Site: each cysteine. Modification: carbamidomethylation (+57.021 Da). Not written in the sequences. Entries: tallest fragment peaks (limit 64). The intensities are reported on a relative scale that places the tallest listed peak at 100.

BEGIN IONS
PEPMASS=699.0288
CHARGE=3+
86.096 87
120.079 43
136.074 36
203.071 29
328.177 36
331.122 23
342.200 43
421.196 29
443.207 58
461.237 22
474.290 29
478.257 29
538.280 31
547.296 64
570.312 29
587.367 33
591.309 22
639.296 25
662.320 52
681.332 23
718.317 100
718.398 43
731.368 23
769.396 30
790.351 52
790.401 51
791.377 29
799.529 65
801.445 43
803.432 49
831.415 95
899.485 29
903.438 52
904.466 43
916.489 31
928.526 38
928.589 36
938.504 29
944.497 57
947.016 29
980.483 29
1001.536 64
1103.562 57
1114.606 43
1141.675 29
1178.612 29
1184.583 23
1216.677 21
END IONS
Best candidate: SDGAQAHTWNVEVLIDVLK
Confidence in the match: 0.90
Elemental formula: C93H147N25O30; Error: -4.8 ppm; Share of listed intensity explained: 18%; Cleavages seen: 7 of 18; Observed mass: 2094.065 Da
Marked peaks: immonium L/I (86.10), y7 (799.53), y8 (928.59), y5 (587.37), y4 (474.29), y17-NH3++ (938.50), y17++ (947.02), y10 (1141.68), b4 (331.12)

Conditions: The sample under study is from Homo sapiens. The protease here was trypsin. Source instrument: TripleTOF 5600.